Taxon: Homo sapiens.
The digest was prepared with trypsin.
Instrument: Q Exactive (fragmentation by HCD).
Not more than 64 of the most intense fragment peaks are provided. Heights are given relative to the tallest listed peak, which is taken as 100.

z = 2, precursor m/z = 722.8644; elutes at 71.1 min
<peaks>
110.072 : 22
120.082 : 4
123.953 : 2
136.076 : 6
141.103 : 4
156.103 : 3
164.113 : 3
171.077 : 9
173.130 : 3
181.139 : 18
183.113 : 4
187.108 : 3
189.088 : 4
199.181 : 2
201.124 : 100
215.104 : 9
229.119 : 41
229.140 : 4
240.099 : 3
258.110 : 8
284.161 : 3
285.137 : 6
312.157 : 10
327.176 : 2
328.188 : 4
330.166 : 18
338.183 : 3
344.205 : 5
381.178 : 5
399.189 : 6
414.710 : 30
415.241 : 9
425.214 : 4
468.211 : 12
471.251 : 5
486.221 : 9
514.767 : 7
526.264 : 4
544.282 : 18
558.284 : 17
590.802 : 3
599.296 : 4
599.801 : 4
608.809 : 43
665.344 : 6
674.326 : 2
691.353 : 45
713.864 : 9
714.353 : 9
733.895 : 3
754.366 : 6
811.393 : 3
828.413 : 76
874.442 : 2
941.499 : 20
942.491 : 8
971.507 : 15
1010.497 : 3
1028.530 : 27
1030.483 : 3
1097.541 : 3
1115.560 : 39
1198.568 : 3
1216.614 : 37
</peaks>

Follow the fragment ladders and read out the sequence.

The precursor, m/z 722.8644 with charge state 2+, has neutral mass 1443.714 Da.

y ions: C-terminus first, starting mass water plus a proton (19.018):
y1 181.139: +162.121 = R(+6.02)
y2 344.205: +163.066 = Y
y3 415.241: +71.036 = A
y4 544.282: +129.041 = E
y5 691.353: +147.071 = F
y6 828.413: +137.060 = H
y7 941.499: +113.086 = L/I
y8 1028.530: +87.031 = S
y9 1115.560: +87.030 = S
y10 1216.614: +101.054 = T
Gap between the last y ion and the whole peptide (MH+): 228.11 = maybe D + L/I, or E + V, or M + P; order not shown

The b series goes from the N-terminus, and its starting value is a proton (1.007):
b2 229.119: +228.112 = maybe D + L/I, or E + V, or M + P; order not shown
b3 330.166: +101.047 = T
b 1030.483: +700.317 = a gap (residues unknown)
(MH+ - H2O) less the final b ion: 396.23 = a gap (residues unknown)

Putting the steps together: <gap 228.112>TSSLHFEAYR[Label:13C(6)]. This is not a full sequence. Mass does not tell L from I, so L stands for either.

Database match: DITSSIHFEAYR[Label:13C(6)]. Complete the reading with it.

DI weighs 228.111, for the gap of 228.112.
Calculated mass 1443.709 Da; observed 1443.714 Da.

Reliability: 0.99
Interpreted peaks:
y1 181.139
y2 344.205
y3 415.241
y4 544.282
y5 691.353
y6 828.413
y6^2 414.710
y7 941.499
y7^2 471.251
y8 1028.530
y8^2 514.767
y9 1115.560
y9^2 558.284
y10 1216.614
y10^2 608.809
y11^2 665.344
b2 229.119
b3 330.166
b9 1030.483
y1-NH3 164.113
y2-NH3 327.176
y5-NH3 674.326
y6-NH3 811.393
y9-H2O 1097.541
y10-H2O^2 599.801
b3-H2O 312.157
b4-H2O 399.189
b5-H2O 486.221
a2 201.124
p-H2O^2 713.864
p-NH3^2 714.353
TS-H2O internal 171.077
TS internal 189.088
HF internal 285.137
SIH internal 338.183
SSIH internal 425.214
Imm-H 110.072
Imm-F 120.082
Imm-Y 136.076